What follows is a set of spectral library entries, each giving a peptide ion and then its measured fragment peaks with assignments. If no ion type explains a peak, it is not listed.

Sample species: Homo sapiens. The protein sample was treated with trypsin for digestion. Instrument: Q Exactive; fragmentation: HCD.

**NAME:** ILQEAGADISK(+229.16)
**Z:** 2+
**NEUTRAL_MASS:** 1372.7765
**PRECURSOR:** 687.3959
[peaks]
199.181  311 <a(2)>
227.176  156 <b(2)>
230.114  155 <QE-CO internal>
230.170  999 <cleaved tag>
240.098  183 <QE-H2O internal>
242.150  221 <LQ internal>
258.108  338 <QE internal>
311.135  111 <QEA-H2O internal>
329.145  139 <QEA internal>
355.234  126 <b(3)>
376.276  619 <y(1)>
463.308  851 <y(2)>
576.391  666 <y(3)>
691.419  482 <y(4)>
762.453  166 <y(5)>
819.478  619 <y(6)>
890.515  339 <y(7)>
1019.559  209 <y(8)>
Probability correct: 99%